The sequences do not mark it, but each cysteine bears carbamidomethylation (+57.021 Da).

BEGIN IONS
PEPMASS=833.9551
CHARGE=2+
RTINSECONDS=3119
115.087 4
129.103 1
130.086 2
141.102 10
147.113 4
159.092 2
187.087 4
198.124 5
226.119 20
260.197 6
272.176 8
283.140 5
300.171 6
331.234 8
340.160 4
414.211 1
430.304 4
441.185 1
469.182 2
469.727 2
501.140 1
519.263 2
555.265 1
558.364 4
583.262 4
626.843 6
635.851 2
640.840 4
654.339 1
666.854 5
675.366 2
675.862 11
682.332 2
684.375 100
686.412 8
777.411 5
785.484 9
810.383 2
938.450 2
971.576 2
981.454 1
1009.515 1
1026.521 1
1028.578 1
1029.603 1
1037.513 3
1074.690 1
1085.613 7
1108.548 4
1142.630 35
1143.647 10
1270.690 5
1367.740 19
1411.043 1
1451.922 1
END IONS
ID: LWPQGGGWVQQVALK (prob. 0.99)
Modified residues: none
Monoisotopic mass: 1665.8991 Da
Share of listed intensity explained: 79%
Backbone bonds with an ion: 14 of 14
Taxon: Homo sapiens
What each peak is: 684.375 (y13++), 1142.630 (y11), 226.119 (int PQ), 1367.740 (y13), 675.862 (y13-NH3++), 785.484 (y7), 272.176 (a2), 331.234 (y3), 686.412 (y6), 1085.613 (y10), 260.197 (y2), 300.171 (b2), 283.140 (int PQG), 1270.690 (y12), 777.411 (y14++), 198.124 (int PQ-CO), 430.304 (y4), 147.113 (y1), 340.160 (int PQGG), 583.262 (int PQGGGW), 558.364 (y5), 971.576 (y8), 635.851 (y12++), 130.086 (y1-NH3), 159.092 (imm. W), 1028.578 (y9), 129.103 (y1-H2O), 414.211 (int WVQ)

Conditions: Biological source: Homo sapiens. The digest was prepared with trypsin. The fragmentation method was HCD.